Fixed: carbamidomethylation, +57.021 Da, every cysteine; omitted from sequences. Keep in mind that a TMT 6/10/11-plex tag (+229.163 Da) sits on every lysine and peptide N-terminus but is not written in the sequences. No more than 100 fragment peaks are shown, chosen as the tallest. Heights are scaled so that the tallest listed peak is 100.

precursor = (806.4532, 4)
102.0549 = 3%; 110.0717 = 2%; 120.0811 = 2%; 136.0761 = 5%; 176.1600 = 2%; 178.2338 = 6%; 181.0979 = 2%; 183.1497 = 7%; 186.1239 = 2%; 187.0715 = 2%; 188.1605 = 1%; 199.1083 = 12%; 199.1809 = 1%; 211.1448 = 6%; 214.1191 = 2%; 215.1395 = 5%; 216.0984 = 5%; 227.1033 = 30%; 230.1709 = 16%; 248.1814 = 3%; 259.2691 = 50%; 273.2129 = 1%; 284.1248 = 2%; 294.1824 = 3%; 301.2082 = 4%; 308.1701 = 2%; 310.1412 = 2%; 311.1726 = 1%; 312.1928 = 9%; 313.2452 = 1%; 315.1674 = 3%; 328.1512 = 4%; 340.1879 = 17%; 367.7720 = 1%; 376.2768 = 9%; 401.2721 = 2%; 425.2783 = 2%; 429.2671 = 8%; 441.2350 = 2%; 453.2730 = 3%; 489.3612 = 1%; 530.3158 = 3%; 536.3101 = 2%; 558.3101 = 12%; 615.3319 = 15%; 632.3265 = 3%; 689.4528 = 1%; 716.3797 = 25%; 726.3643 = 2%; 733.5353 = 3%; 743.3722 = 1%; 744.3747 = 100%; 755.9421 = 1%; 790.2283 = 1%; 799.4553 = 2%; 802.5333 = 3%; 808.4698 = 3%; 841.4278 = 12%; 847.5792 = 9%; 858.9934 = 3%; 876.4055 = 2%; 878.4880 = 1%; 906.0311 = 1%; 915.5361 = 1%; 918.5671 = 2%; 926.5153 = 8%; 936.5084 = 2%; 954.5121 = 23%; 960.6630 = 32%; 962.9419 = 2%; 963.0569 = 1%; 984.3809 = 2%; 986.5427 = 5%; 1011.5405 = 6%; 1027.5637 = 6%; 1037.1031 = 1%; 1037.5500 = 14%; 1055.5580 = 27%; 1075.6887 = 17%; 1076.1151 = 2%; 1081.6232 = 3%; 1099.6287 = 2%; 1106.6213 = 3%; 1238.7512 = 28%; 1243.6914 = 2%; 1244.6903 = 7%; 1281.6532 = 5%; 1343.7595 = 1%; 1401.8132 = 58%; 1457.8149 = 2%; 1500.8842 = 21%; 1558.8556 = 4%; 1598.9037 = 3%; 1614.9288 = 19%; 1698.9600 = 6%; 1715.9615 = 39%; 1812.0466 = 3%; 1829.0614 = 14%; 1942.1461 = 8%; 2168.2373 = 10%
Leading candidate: AQEGEPLTPELLTNVYYDLNKK 0.99
Mods: only the fixed ones
Elemental formula: C138[13C]12H239N30[15N]3O44
Backbone bonds with an ion: 19 of 21
Protein match: Oligopeptidase PepF (pepF, O31605)
Residues: 540-561
Organism: Bacillus subtilis
Neutral mass: 3221.784 Da
Residues the ladder does not order: P9-E10, L12-T13
Assigned peaks: immonium E at 102.0549, immonium Y at 136.0761, internal TP-H2O at 181.0979, internal PL-CO at 183.1497, internal NV-CO at 186.1239, internal EG at 187.0715, internal TP at 199.1083, internal PL at 211.1448, internal NV at 214.1191, internal LT at 215.1395, internal TN at 216.0984, internal EP at 227.1033, whole tag at 230.1709, a1 at 273.2129, internal GEP at 284.1248, internal PLT-H2O at 294.1824, b1 at 301.2082, internal TPE-H2O at 310.1412, internal PLT at 312.1928, internal TNV at 315.1674, internal TPE at 328.1512, internal EPL at 340.1879, y1 at 376.2768, a2 at 401.2721, b2 at 429.2671, internal EPLT at 441.2350, internal PELL at 453.2730, a3 at 530.3158, b3 at 558.3101, b4 at 615.3319, a5 at 716.3797, b5-H2O at 726.3643, y2 at 733.5353, b5 at 744.3747, y9-NH3^2 at 799.4553, b6 at 841.4278, y3 at 847.5792, y11-H2O^2 at 906.0311, a7 at 926.5153, b7-H2O at 936.5084, b7 at 954.5121, y4 at 960.6630, y12-NH3^2 at 963.0569, a8 at 1027.5637, b8-H2O at 1037.5500, b8 at 1055.5580, y5 at 1075.6887, y14-NH3^2 at 1076.1151, y6 at 1238.7512, b10 at 1281.6532, y7 at 1401.8132, y8 at 1500.8842, y9 at 1614.9288, y10-NH3 at 1698.9600, y11-NH3 at 1812.0466, y11 at 1829.0614, y12 at 1942.1461, y14 at 2168.2373

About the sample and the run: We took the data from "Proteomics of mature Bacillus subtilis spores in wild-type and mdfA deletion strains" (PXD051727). Material from Bacillus subtilis PY79 was analysed. Sample details: strain: PY79; material: mature spores; extract: high pH reversed-phase peptide fraction; fraction: 5. Peptides were produced with trypsin as the protease. MS instrument: Orbitrap Fusion.